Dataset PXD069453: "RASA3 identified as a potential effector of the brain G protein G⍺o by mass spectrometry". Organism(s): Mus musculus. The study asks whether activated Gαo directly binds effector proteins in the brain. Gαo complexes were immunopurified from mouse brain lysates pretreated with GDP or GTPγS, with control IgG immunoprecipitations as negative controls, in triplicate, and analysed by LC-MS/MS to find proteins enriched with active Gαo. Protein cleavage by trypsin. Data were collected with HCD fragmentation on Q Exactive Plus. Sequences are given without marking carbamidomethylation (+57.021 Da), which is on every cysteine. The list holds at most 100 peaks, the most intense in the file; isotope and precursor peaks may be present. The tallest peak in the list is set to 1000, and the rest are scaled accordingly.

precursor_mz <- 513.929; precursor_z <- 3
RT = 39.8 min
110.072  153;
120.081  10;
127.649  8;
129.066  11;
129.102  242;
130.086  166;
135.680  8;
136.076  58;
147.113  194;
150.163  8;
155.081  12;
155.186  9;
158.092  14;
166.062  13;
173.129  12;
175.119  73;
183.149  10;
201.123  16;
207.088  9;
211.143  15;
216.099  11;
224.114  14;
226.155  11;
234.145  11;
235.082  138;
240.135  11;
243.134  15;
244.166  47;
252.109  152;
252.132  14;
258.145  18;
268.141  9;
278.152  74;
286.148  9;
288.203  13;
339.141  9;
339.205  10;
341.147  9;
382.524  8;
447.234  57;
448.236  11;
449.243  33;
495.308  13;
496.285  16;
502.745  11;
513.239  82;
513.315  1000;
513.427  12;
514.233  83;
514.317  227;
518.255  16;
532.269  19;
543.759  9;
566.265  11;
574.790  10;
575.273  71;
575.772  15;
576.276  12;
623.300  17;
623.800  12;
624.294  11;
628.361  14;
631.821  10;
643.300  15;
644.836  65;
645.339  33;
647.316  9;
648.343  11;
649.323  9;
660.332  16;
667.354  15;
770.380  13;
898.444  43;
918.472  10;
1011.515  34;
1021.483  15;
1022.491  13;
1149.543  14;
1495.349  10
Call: NHSQRPATEQLMK
Reliability: 99%
Share of listed intensity explained: 39%
Bonds covered: 8 of 12
Protein match: Traf2 and NCK-interacting protein kinase (Tnik, P83510)
Location: 273-285
Species: Mus musculus
Neutral mass: 1538.765 Da
Order not shown by the fragments: N1-H2, Q4-R5, P6-T8
Fragment assignments: H immonium 110.072 | y1-H2O 129.102 | y1-NH3 130.086 | y1 147.113 | int(SQ) 216.099 | a2 224.114 | b2-NH3 235.082 | b2 252.109 | y2 278.152 | b3 339.141 | b10-H2O^2 566.265 | b10^2 575.273 | b10^2 iso1 575.772 | b10^2 iso2 576.276 | b5 623.300 | b11^2 631.821 | y11^2 644.836 | y11^2 iso1 645.339 | y5 648.343 | b9 1021.483 | b9 iso1 1022.491 | b10 1149.543